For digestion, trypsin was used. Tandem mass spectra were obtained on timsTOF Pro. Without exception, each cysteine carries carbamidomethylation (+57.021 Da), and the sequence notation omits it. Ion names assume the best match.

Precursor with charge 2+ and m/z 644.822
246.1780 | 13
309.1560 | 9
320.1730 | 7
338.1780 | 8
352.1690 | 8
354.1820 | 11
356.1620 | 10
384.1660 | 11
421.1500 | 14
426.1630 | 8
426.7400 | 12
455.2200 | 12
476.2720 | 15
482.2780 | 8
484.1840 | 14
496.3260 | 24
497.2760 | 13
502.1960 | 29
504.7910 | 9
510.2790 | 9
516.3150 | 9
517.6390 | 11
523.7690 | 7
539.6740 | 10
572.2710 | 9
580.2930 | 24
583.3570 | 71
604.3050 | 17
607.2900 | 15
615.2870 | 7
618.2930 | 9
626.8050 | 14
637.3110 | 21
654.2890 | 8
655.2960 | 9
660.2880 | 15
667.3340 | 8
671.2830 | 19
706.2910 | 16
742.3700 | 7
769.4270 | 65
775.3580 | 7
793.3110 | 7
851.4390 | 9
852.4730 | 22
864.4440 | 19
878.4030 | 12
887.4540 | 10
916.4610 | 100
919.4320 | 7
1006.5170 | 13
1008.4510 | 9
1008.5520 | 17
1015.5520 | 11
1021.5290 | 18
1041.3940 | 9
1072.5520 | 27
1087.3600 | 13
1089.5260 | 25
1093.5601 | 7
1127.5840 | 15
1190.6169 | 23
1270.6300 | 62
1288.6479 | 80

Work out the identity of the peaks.
246.1780 is y2 | 338.1780 is internal SLH | 421.1500 is internal M[Oxidation]WS | 496.3260 is y4 | 502.1960 is b5-18 | 580.2930 is y10^2 | 583.3570 is y5 | 706.2910 is b6 | 769.4270 is y6 | 793.3110 is b7 | 916.4610 is y7 | 1008.5520 is y9-64 | 1015.5520 is y8 | 1072.5520 is y9

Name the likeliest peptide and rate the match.
ESGVM[Oxidation]WSLHVK 99%

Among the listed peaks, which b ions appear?
b6 and b7.

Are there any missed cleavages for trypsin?
There are none.

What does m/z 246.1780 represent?
At m/z 246.1780 the ion is y2, which denotes the last 2 residues (VK), charge 1+.

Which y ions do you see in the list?
y2, y4, y5, y6, y7, y8, y9 and y10.